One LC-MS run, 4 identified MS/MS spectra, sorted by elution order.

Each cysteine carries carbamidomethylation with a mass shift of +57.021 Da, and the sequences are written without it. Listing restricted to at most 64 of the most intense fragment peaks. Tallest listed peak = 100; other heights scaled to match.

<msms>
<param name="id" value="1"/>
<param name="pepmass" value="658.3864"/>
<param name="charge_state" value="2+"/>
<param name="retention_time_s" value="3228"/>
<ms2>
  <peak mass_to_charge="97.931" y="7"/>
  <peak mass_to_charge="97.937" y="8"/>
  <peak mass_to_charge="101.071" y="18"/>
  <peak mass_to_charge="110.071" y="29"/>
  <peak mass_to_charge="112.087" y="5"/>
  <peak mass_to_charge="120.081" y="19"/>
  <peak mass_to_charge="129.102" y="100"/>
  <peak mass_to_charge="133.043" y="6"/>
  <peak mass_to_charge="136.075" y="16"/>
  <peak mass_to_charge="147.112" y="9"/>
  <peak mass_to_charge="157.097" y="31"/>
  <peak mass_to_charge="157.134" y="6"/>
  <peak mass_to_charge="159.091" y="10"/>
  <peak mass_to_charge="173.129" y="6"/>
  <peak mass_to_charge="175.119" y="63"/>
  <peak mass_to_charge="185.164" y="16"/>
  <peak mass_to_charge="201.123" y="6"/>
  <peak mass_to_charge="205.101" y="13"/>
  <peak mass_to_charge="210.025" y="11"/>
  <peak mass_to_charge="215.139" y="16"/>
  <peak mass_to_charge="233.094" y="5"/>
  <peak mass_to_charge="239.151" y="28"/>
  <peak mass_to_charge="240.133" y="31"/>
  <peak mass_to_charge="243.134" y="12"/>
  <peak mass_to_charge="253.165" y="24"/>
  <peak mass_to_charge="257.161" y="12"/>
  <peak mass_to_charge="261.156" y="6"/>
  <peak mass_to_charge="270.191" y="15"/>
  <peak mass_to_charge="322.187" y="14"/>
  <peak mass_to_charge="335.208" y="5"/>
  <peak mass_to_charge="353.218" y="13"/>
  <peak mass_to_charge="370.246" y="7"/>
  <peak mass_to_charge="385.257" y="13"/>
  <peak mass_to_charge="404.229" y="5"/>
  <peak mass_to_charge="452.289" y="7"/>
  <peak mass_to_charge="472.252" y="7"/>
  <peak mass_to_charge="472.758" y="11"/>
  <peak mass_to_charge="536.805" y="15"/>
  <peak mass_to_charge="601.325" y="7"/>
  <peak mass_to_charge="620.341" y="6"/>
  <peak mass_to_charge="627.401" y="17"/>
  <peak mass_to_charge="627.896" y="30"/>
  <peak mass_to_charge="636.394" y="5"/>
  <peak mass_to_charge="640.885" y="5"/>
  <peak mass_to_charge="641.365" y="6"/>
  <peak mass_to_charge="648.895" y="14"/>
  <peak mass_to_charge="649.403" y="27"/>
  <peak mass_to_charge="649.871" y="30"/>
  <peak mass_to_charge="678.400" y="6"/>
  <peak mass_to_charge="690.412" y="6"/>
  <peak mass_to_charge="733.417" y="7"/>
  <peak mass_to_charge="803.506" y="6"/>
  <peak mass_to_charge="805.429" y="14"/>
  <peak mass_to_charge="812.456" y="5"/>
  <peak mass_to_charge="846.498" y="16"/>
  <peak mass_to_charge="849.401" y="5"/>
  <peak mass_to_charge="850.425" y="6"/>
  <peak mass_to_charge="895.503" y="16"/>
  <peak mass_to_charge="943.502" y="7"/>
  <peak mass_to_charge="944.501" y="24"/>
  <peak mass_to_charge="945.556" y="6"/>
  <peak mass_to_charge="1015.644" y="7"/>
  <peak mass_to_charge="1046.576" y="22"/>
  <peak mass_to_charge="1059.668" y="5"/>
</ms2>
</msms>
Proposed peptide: LRQINNGVFVR, probability 90%
Precursor error: +4.7 ppm | Source protein: Large ribosomal subunit protein uL30 (NEMVEDRAFT_v1g245394, A7SHY5) | Taxon: Nematostella vectensis | Measured neutral mass: 1314.758 Da
Peak identities: {"175.12": "y1+", "649.87": "precursor-NH3++", "253.17": "b2-NH3+", "1046.58": "y9+", "120.08": "immonium F", "101.07": "immonium Q", "895.50": "b8+", "270.19": "b2+", "805.43": "y7+", "257.16": "y2-NH3+", "112.09": "immonium R-NH3", "404.23": "y3-NH3+"}

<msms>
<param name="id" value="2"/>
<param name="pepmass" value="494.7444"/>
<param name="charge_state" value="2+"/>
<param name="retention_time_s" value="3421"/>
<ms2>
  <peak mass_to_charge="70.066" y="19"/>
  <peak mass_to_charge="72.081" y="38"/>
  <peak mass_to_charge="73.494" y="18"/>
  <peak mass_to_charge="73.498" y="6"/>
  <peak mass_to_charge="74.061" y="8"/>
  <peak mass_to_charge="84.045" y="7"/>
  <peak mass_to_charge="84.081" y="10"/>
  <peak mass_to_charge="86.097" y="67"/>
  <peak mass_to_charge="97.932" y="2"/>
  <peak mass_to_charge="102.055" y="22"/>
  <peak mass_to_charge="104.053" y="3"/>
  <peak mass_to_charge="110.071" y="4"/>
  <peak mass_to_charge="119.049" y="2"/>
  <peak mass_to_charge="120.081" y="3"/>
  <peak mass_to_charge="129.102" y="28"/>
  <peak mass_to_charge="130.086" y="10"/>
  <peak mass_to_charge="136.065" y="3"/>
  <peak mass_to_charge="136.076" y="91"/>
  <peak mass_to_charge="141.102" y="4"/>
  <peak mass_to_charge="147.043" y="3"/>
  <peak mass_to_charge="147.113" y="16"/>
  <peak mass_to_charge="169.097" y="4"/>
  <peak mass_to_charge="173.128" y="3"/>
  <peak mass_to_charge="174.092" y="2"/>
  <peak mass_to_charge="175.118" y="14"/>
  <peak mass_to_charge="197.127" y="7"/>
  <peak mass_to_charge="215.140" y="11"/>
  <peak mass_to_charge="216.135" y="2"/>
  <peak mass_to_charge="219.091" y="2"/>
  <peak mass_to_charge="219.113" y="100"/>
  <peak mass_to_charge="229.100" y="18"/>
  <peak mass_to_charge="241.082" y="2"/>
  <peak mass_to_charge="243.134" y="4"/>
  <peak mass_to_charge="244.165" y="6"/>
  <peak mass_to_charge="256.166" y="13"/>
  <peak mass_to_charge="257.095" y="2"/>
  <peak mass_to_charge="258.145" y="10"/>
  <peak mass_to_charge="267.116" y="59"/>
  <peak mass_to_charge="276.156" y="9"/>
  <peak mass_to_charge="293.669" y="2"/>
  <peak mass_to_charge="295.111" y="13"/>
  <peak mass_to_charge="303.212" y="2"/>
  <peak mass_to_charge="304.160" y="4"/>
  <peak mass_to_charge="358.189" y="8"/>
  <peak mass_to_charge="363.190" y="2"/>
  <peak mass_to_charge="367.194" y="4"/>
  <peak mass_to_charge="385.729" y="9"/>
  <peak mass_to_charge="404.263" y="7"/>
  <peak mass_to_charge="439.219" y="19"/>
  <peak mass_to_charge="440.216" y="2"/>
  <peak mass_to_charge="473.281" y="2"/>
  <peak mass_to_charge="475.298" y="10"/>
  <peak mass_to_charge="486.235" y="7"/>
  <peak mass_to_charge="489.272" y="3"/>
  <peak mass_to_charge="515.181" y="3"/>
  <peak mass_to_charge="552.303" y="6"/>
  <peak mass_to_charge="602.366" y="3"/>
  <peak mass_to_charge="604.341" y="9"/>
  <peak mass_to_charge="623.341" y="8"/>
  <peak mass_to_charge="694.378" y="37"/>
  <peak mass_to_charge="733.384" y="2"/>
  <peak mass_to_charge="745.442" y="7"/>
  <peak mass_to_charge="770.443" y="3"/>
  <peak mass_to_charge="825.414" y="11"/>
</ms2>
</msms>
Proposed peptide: YMAAIYEK, probability 99%
Precursor error: +0.7 ppm | Source protein: DJ-1/PfpI domain-containing protein (NEMVEDRAFT_v1g231045, A7SWG9) | Taxon: Nematostella vectensis | Measured neutral mass: 987.474 Da
Peak identities: {"136.08": "immonium Y", "86.10": "immonium L/I", "267.12": "a2+", "694.38": "y6+", "129.10": "y1-H2O+", "102.06": "immonium E", "439.22": "y3+", "147.11": "y1+", "295.11": "b2+", "256.17": "internal AAI", "825.41": "y7+", "84.08": "immonium K-NH3", "258.15": "y2-H2O+", "130.09": "y1-NH3+", "276.16": "y2+", "623.34": "y5+", "84.05": "immonium E-H2O", "486.24": "precursor-NH3++", "552.30": "y4+", "104.05": "immonium M"}

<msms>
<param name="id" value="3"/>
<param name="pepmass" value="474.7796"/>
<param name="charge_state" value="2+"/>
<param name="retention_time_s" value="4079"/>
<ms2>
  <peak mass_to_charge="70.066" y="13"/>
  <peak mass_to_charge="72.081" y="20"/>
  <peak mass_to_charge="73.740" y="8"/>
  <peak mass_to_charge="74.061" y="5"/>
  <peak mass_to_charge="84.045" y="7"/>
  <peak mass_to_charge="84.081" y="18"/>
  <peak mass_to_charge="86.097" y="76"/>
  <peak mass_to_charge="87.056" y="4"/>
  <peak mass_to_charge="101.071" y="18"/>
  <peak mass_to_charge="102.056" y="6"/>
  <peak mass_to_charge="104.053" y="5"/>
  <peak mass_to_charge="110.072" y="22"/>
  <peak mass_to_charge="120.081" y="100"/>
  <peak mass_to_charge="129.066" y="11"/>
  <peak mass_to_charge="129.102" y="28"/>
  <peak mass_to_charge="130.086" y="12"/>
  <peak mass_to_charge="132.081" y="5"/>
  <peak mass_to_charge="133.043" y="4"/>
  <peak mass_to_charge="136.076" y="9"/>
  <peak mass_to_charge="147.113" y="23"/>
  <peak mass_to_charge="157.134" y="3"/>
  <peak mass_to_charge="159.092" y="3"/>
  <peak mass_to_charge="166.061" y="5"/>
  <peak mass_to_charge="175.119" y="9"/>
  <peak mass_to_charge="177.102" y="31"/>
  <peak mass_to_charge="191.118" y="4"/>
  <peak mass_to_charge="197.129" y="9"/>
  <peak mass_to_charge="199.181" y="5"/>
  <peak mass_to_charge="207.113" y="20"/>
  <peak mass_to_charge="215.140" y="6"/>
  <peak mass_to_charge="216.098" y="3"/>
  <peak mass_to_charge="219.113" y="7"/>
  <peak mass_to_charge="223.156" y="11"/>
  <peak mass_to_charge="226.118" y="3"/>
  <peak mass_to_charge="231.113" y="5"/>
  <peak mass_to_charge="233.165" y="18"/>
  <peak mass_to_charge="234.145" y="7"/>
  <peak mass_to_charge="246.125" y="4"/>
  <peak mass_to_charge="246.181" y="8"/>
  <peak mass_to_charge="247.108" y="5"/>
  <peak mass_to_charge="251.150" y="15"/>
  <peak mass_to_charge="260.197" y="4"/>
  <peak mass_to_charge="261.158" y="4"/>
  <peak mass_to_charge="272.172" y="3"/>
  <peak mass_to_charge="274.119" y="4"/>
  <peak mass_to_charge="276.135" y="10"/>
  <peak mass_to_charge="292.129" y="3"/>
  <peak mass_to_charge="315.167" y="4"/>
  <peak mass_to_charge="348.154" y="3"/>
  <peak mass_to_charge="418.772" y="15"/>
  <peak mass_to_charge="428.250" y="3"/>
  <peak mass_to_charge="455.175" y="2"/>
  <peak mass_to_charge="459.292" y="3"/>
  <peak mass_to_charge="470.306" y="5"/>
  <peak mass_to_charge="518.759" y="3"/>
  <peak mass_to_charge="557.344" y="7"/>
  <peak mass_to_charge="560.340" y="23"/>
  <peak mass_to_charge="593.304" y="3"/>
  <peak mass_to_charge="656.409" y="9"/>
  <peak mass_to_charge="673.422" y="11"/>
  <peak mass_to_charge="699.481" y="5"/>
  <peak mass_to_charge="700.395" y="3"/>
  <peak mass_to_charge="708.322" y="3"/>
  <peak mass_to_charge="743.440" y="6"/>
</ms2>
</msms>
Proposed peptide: GAFITNVVK, probability 99%
Precursor error: +0.7 ppm | Source protein: Phosphoinositide phospholipase C (NEMVEDRAFT_v1g124290, A7SMY6) | Taxon: Nematostella vectensis | Measured neutral mass: 947.545 Da
Peak identities: {"120.08": "immonium F", "86.10": "immonium L/I", "129.10": "y1-H2O+", "147.11": "y1+", "560.34": "y5+", "72.08": "immonium V", "233.17": "internal FI-CO", "101.07": "a2+", "84.08": "immonium K-NH3", "130.09": "y1-NH3+", "673.42": "y6+", "129.07": "b2+", "276.14": "b3+", "197.13": "internal IT-H2O", "246.18": "y2+", "219.11": "internal AF", "215.14": "internal IT", "74.06": "immonium T", "315.17": "internal TNV", "191.12": "internal AF-CO", "261.16": "internal FI", "87.06": "immonium N", "428.25": "internal ITNV", "459.29": "y4+", "216.10": "internal TN"}

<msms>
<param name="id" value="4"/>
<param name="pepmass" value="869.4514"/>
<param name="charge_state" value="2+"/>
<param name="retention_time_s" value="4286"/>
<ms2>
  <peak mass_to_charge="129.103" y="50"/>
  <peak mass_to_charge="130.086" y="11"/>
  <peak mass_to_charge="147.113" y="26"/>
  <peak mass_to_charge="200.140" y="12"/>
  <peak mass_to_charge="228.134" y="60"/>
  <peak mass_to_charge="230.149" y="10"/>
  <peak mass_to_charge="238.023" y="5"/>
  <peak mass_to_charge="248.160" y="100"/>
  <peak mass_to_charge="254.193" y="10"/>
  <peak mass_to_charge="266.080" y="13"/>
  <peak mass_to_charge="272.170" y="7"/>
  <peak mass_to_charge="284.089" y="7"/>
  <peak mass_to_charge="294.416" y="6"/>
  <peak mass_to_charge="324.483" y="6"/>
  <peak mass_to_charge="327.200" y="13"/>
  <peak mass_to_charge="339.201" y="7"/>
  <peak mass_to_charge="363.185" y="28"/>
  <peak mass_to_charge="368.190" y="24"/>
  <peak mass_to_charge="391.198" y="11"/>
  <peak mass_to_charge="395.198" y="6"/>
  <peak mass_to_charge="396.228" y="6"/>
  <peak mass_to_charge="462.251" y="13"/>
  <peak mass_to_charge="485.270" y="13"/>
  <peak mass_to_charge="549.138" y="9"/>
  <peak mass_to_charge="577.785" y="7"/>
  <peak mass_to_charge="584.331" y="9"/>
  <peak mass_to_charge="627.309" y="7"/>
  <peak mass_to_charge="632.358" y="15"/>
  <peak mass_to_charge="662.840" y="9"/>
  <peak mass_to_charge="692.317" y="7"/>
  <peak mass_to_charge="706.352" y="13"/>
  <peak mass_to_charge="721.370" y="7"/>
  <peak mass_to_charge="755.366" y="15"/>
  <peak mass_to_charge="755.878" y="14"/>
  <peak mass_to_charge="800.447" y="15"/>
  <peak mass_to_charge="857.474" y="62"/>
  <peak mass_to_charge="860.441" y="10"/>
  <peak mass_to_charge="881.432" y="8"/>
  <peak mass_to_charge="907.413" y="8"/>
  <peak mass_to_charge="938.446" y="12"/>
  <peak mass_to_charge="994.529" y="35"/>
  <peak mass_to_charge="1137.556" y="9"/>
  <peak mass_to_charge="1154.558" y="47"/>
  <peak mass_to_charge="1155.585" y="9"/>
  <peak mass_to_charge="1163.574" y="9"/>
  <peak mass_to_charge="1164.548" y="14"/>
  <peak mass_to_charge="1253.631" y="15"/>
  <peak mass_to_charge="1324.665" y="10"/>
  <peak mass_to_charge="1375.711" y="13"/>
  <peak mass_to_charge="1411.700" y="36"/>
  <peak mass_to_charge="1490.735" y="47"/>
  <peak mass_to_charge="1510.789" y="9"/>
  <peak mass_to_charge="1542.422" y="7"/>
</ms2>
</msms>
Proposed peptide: GGIVSAVCHGPAGIVDTK, probability 99%
Precursor error: +0.2 ppm | Source protein: DJ-1/PfpI domain-containing protein (NEMVEDRAFT_v1g231045, A7SWG9) | Taxon: Nematostella vectensis | Measured neutral mass: 1736.888 Da
Peak identities: {"248.16": "y2+", "857.47": "y9+", "228.13": "b3+", "129.10": "y1-H2O+", "1490.74": "b16+", "1154.56": "y11+", "1411.70": "y14+", "994.53": "y10+", "363.19": "y3+", "147.11": "y1+", "632.36": "y6+", "1253.63": "y12+", "800.45": "y8+", "755.88": "y15++", "485.27": "b6+", "706.35": "y14++", "1375.71": "b15+", "327.20": "b4+", "462.25": "y4+", "938.45": "b10+", "200.14": "a3+", "130.09": "y1-NH3+", "230.15": "y2-H2O+", "860.44": "precursor-H2O++", "1324.67": "y13+", "662.84": "y13++", "1510.79": "y15+", "1163.57": "b13+", "584.33": "b7+", "881.43": "b9+", "627.31": "y12++", "339.20": "internal PAGI", "577.79": "y11++", "396.23": "b5-H2O+"}

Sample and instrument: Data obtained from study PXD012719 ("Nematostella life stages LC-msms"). Taxonomy: Nematostella vectensis. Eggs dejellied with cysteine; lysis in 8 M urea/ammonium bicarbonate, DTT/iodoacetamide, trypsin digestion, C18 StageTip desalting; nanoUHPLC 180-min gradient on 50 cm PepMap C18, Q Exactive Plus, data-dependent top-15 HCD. The peptides result from digestion with trypsin. The spectra were recorded with HCD fragmentation.